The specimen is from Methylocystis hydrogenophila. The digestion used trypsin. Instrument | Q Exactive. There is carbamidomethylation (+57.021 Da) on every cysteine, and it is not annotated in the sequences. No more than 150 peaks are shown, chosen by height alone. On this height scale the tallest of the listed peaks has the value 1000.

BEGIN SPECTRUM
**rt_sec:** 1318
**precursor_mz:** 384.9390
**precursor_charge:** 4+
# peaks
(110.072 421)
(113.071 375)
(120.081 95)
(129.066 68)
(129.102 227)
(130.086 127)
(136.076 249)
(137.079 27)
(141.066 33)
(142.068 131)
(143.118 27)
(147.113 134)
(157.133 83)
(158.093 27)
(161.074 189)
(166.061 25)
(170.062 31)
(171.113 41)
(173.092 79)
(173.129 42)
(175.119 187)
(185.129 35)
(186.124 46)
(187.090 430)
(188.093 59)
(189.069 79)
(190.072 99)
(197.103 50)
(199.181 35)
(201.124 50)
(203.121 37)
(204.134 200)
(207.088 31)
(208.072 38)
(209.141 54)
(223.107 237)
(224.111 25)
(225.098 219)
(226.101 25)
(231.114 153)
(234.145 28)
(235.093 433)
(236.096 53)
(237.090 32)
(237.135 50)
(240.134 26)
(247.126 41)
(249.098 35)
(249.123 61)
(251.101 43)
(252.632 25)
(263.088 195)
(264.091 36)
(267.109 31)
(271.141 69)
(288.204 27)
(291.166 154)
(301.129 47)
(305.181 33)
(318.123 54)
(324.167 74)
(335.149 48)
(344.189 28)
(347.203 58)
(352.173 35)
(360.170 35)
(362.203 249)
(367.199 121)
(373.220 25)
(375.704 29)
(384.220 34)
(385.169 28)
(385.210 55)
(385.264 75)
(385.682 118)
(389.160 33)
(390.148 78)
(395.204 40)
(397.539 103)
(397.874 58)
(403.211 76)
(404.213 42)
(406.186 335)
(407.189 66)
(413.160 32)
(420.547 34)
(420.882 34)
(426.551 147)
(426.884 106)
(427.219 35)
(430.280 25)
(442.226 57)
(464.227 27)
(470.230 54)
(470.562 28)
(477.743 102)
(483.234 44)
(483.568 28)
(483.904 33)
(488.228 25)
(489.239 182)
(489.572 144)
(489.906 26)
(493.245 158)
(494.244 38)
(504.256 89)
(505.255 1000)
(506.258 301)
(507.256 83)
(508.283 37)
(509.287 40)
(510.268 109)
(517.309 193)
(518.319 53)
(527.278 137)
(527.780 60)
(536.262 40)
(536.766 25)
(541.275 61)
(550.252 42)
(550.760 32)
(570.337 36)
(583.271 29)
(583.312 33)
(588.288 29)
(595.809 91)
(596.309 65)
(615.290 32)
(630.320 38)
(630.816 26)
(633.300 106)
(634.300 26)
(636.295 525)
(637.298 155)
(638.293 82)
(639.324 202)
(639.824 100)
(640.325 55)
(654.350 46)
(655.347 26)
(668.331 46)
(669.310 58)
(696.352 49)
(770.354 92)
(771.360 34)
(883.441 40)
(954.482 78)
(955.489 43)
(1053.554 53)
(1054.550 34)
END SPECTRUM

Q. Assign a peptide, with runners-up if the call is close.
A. AGMSHVALHEHYGK
Probability correct: 99%
Next best: none

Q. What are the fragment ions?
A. 110.072 -> immonium H, 129.066 -> b2, 129.102 -> y1-H2O, 130.086 -> y1-NH3, 136.076 -> immonium Y, 137.079 -> immonium Y 13C, 147.113 -> y1, 186.124 -> y2-H2O, 204.134 -> y2, 252.632 -> y4²⁺, 324.167 -> int(SHV), 367.199 -> y3, 395.204 -> int(SHVA), 397.539 -> y10³⁺, 397.874 -> y10³⁺ 13C, 413.160 -> int(GMSH), 426.551 -> y11³⁺, 426.884 -> y11³⁺ 13C, 427.219 -> y11³⁺ 13C2, 442.226 -> y7²⁺, 470.230 -> y12³⁺, 470.562 -> y12³⁺ 13C, 477.743 -> y8²⁺, 489.239 -> y13³⁺, 489.572 -> y13³⁺ 13C, 489.906 -> y13³⁺ 13C2, 504.256 -> y4, 527.278 -> y9²⁺, 527.780 -> y9²⁺ 13C, 583.271 -> b6, 595.809 -> y10²⁺, 596.309 -> y10²⁺ 13C, 615.290 -> y5-H2O, 630.320 -> y11-H2O²⁺, 630.816 -> y11-H2O²⁺ 13C, 633.300 -> y5, 634.300 -> y5 13C, 636.295 -> b7-H2O, 637.298 -> b7-H2O 13C, 639.324 -> y11²⁺, 639.824 -> y11²⁺ 13C, 640.325 -> y11²⁺ 13C2, 770.354 -> y6, 771.360 -> y6 13C, 883.441 -> y7, 954.482 -> y8, 955.489 -> y8 13C, 1053.554 -> y9, 1054.550 -> y9 13C